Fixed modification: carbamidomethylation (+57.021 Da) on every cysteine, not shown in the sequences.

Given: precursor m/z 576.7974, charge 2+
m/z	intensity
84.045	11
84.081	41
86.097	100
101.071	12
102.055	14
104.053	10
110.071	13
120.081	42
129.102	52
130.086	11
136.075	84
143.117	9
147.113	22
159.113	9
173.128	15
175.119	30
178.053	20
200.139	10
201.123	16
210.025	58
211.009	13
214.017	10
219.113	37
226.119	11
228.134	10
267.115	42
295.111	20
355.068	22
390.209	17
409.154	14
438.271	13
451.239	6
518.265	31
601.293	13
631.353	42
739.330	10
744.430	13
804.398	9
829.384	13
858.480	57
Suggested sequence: YMNLLQGASR
Confidence in the match: 0.99
PTMs: none
Chemical formula: C49H81N15O15S
Error: +3.9 ppm
Intensity explained: 51%
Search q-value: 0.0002
Organism: Drosophila melanogaster
Explained peaks: imm Q-NH3 = 84.045 | imm L/I = 86.097 | imm Q = 101.071 | imm M = 104.053 | imm Y = 136.075 | y1 = 175.119 | NL-CO internal = 200.139 | NL internal = 228.134 | a2 = 267.115 | b2 = 295.111 | y4 = 390.209 | b3 = 409.154 | y5 = 518.265 | y6 = 631.353 | y7 = 744.430 | y8 = 858.480

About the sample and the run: Source species: Drosophila melanogaster. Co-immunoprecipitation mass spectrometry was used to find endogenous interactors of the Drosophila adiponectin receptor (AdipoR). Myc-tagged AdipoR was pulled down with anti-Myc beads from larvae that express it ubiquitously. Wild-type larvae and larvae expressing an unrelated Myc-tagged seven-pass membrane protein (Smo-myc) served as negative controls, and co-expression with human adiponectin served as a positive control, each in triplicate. Sample conditions: material: whole larvae lysate; extract: anti-Myc immunoprecipitation. Proteins were proteolysed with trypsin. The spectra were recorded on Q Exactive.